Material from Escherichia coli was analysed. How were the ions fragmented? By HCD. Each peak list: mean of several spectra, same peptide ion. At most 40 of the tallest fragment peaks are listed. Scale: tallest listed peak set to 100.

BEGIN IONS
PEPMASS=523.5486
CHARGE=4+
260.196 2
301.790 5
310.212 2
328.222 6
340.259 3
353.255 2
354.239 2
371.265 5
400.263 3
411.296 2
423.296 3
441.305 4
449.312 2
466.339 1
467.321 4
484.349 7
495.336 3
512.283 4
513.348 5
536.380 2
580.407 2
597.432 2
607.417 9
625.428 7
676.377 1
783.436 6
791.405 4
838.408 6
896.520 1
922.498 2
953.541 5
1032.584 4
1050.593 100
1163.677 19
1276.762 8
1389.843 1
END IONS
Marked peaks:
260.196	y2
310.212	int(TLL-H2O)
328.222	int(TLL)
340.259	int(LLL)
441.305	int(TLLL)
512.283	y4
783.436	y7
896.520	y8
953.541	y9
1032.584	y10-H2O
1050.593	y10
1163.677	y11
1276.762	y12
1389.843	y13
Candidate: H(+79.97)AKIATLLLPGIGTIHDLK (very strong)
Modified residues: phosphorylation on H1
Molecular formula: C93H160N25O27P
Explained intensity: 68%
Bonds covered: 9 of 18